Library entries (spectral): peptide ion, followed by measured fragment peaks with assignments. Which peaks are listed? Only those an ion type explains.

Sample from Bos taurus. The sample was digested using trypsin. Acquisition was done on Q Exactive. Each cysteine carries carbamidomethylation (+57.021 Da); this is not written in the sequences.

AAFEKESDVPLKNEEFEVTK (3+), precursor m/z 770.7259
102.056 / 6 "imm(E)", 115.087 / 16 "a2", 120.082 / 56 "imm(F)", 129.103 / 100 "y1-H2O"
130.087 / 12 "y1-NH3", 143.082 / 11 "b2", 147.113 / 30 "y1", 230.151 / 6 "y2-H2O"
248.161 / 49 "y2", 290.151 / 16 "b3", 339.241 / 7 "PLK internal", 347.230 / 15 "y3"
372.189 / 4 "KNE internal", 419.195 / 17 "b4", 460.206 / 6 "KESD internal", 476.273 / 5 "y4"
562.286 / 4 "y9(2+)", 562.789 / 4 "y9(2+) iso1", 623.341 / 6 "y5", 667.356 / 22 "y11(2+)"
676.332 / 12 "b6", 716.890 / 20 "y12(2+)", 717.393 / 22 "y12(2+) iso1", 860.382 / 5 "b8-H2O"
878.391 / 48 "b8", 881.429 / 16 "y7", 946.487 / 15 "y16(2+)", 959.447 / 14 "b9-H2O"
977.461 / 65 "b9", 995.471 / 50 "y8", 1011.009 / 13 "y17(2+)", 1032.008 / 4 "b18(2+)"
1123.570 / 21 "y9", 1169.587 / 4 "b11-H2O", 1187.598 / 18 "b11", 1333.706 / 21 "y11"
Match probability: 99%

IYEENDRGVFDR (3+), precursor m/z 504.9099
102.056 / 3 "imm(E)", 112.088 / 2 "imm(R-NH3)", 120.081 / 7 "imm(F)", 136.076 / 51 "imm(Y)"
175.120 / 31 "y1", 249.161 / 39 "a2", 263.104 / 2 "FD internal", 265.119 / 4 "YE-CO internal"
273.121 / 2 "y2-NH3", 277.156 / 7 "b2", 290.147 / 1 "y2", 293.114 / 3 "YE internal"
375.207 / 12 "y6(2+)", 420.189 / 2 "y3-NH3", 437.216 / 4 "y3", 489.742 / 6 "y8(2+)"
545.260 / 2 "y9-H2O(2+)", 554.264 / 18 "y9(2+)", 593.306 / 5 "y5", 609.780 / 13 "y10-H2O(2+)"
618.786 / 75 "y10(2+)", 691.807 / 2 "y11-NH3(2+)", 700.317 / 100 "y11(2+)", 847.406 / 2 "y7-NH3"
961.451 / 3 "y8-NH3", 1090.492 / 2 "y9-NH3"
Match probability: 99%

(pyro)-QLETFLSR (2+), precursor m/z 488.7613
101.072 / 4 "imm(Q)", 102.056 / 44 "imm(E)", 120.082 / 80 "imm(F)", 158.093 / 5 "y1-NH3"
173.129 / 5 "LS-CO internal", 175.120 / 46 "y1", 197.129 / 78 "a2", 201.124 / 18 "LS internal"
213.088 / 27 "ET-H2O internal", 221.130 / 12 "TF-CO internal", 225.124 / 37 "b2", 231.099 / 10 "ET internal"
245.126 / 5 "y2-NH3", 249.124 / 5 "TF internal", 262.152 / 83 "y2", 326.173 / 4 "a3"
354.168 / 19 "b3", 357.225 / 3 "y3-H2O", 358.210 / 4 "y3-NH3", 375.237 / 100 "y3"
437.205 / 36 "b4-H2O", 455.216 / 21 "b4", 522.306 / 71 "y4", 623.354 / 59 "y5"
734.386 / 22 "y6-H2O", 752.396 / 15 "y6"
Match probability: 99%